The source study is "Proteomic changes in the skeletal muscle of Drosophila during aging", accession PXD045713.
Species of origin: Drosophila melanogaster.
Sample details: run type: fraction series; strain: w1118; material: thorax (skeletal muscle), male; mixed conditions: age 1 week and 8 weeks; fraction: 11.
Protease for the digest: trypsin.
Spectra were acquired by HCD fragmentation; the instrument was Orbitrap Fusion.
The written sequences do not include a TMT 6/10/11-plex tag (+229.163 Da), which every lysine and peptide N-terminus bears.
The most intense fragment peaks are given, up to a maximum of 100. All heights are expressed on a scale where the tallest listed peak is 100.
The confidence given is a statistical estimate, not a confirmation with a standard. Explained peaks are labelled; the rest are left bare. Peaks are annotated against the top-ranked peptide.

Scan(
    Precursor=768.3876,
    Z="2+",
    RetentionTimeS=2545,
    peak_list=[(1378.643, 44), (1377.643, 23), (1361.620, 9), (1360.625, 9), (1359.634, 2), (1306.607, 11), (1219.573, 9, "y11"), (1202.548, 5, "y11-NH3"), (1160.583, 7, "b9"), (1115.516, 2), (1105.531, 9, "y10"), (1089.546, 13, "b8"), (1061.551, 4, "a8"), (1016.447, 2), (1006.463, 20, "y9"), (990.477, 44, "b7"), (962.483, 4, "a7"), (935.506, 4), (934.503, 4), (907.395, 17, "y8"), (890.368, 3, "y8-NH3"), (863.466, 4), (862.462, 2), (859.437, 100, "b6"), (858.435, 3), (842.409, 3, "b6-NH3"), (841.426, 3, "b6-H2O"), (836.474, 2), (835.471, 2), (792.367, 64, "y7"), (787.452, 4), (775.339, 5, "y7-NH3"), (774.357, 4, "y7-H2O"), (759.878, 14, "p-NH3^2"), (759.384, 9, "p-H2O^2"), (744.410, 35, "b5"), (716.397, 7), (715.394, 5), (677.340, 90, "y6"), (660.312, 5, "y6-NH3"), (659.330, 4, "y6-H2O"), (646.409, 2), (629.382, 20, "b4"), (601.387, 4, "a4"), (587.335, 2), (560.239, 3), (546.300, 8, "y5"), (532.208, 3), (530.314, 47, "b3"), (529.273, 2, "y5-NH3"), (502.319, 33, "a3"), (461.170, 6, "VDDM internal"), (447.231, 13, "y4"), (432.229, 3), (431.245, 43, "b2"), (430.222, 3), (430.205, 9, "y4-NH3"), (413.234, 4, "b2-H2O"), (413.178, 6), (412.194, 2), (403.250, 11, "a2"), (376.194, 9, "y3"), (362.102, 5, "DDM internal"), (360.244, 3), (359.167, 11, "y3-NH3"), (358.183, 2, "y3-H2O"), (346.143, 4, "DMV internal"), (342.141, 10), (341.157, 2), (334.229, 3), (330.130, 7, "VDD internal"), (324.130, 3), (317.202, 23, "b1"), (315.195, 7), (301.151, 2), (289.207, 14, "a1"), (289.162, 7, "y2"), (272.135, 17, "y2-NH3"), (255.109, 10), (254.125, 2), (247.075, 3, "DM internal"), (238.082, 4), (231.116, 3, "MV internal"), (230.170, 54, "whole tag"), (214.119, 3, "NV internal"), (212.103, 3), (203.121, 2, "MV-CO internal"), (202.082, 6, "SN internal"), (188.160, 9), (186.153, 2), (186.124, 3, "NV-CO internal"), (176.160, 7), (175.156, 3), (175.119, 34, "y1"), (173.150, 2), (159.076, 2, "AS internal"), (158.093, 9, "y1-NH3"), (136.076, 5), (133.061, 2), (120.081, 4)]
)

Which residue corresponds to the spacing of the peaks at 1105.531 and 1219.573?
The residue matching the gap of 114.042 is asparagine (N), residue mass 114.043.

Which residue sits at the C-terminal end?
Arginine, symbol R.

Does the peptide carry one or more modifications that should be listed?
Nope.

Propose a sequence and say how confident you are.
SNVVDDMVASNR (confidence 99%)

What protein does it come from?
Inositol-3-phosphate synthase (Inos, O97477), residues 361 to 372.